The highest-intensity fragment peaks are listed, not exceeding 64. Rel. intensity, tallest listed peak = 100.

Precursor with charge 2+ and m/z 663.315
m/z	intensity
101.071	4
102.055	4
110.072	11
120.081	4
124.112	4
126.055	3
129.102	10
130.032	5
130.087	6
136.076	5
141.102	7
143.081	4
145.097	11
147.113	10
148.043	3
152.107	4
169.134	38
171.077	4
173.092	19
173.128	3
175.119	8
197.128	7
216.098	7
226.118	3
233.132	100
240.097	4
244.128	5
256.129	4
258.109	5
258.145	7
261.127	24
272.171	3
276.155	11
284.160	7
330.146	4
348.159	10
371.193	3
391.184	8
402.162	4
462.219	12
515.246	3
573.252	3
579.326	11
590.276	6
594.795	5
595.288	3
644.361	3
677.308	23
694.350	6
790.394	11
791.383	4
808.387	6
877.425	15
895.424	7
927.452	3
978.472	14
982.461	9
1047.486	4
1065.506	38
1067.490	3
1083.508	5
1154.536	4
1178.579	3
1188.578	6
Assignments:
  101.071 immonium Q
  102.055 immonium E
  129.102 y1-H2O
  130.087 y1-NH3
  147.113 y1
  197.128 b2-CH4SO
  216.098 int. SQ
  233.132 a2
  258.145 y2-H2O
  261.127 b2
  276.155 y2
  284.160 b3-CH4SO
  330.146 b3-H2O
  348.159 b3
  391.184 y3
  402.162 int. SQAD
  462.219 y4
  573.252 y5-NH3
  590.276 y5
  677.308 y6
  790.394 y7
  877.425 y8
  978.472 y9
  1047.486 y10-H2O
  1065.506 y10
  1178.579 y11
Sequence: M[Oxidation]ISTSLSQADEK
How sure: high
Other possibilities: -
Share of listed intensity explained: 60%
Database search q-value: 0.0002
Order taken from the database: none

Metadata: The origin of the sample is Drosophila melanogaster. Protease used: trypsin. MS instrument: Q Exactive | fragmentation: HCD.